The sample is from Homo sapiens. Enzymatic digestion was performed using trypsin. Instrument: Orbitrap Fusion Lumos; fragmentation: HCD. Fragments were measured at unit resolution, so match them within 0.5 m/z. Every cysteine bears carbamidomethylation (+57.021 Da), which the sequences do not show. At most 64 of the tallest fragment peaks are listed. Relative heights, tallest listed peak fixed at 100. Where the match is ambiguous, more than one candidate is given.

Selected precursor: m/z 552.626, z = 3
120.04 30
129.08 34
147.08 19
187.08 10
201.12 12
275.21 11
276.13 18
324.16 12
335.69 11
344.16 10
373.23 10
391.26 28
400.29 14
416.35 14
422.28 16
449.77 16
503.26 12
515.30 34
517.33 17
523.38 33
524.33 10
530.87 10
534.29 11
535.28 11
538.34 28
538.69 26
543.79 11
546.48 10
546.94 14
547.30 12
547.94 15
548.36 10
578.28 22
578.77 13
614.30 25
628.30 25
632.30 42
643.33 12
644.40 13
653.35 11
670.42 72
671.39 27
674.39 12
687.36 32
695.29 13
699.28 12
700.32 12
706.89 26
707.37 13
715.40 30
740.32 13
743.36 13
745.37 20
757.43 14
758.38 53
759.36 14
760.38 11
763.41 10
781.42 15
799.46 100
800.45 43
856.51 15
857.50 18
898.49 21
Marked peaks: 799.46 (y6) | 670.42 (y5) | 758.38 (b7) | 800.45 (y6 isotope) | 129.08 (y1-H2O) | 523.38 (y4) | 687.36 (b6) | 120.04 (Imm-F) | 671.39 (y5 isotope) | 706.89 (y12++) | 578.28 (y10++) | 898.49 (y7) | 147.08 (y1) | 857.50 (b8) | 449.77 (y7++) | 422.28 (y3) | 781.42 (y6-H2O) | 546.94 (precursor-H2O+++) | 759.36 (b7 isotope) | 400.29 (y6++) | 653.35 (y5-NH3) | 275.21 (y2) | 344.16 (b6++ or a3) | 524.33 (y4 isotope) | 763.41 (y13++)
Peptide call: [+43.0058]-SLKEGEAVEFTFKK - 80%; else none of these - 20%